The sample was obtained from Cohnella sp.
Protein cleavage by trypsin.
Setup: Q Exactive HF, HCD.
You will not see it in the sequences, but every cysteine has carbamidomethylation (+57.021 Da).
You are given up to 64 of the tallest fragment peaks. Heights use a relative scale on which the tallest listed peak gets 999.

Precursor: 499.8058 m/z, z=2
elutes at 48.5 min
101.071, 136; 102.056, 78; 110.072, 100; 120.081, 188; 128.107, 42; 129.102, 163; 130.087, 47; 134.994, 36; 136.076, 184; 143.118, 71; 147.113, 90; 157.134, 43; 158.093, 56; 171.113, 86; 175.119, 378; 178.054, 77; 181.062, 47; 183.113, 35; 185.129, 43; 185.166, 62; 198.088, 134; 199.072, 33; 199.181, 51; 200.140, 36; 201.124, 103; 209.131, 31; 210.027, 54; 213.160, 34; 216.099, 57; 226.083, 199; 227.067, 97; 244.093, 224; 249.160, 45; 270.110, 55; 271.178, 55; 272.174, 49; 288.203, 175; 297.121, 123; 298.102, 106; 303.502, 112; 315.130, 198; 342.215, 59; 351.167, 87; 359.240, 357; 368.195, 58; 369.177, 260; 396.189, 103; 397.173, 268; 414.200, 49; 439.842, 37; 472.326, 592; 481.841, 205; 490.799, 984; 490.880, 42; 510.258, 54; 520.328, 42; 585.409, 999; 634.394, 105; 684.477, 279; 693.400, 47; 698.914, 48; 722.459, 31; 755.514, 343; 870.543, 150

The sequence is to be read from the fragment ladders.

The precursor appears at m/z 499.8058 with charge 2+; its neutral mass is 997.597 Da.

y-ion series, C-terminus onward, starting at 19.018 (water plus a proton):
y1 175.119: +156.101 = R
y2 288.203: +113.084 = L/I
y3 359.240: +71.037 = A
y4 472.326: +113.086 = L/I
y5 585.409: +113.083 = L/I
y6 684.477: +99.068 = V
y7 755.514: +71.037 = A
y8 870.543: +115.029 = D
Whole peptide (MH+) minus the last y ion: 128.06 = Q

Here is the b series, read from the N-terminus and starting from a proton (1.007):
b2 244.093: +243.086 = possibly D + Q, or E + N, or G + W
b3 315.130: +71.037 = A
b4 414.200: +99.070 = V

The matched peptide is QDAVIIAIR, calculated mass 997.592 Da. Telling L from I takes more than these masses.

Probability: 0.99
Marked peaks: 175.119 y1, 288.203 y2, 359.240 y3, 472.326 y4, 585.409 y5, 684.477 y6, 755.514 y7, 870.543 y8, 244.093 b2, 315.130 b3, 414.200 b4, 158.093 y1-NH3, 271.178 y2-NH3, 342.215 y3-NH3, 226.083 b2-H2O, 227.067 b2-NH3, 297.121 b3-H2O, 298.102 b3-NH3, 396.189 b4-H2O, 397.173 b4-NH3, 510.258 b5-NH3, 693.400 b7-H2O, 101.071 a1, 216.099 a2, 490.799 precursor-H2O²⁺, 143.118 AV-CO internal, 157.134 IA-CO internal, 171.113 AV internal, 185.129 IA internal, 185.166 VI-CO internal, 213.160 VI internal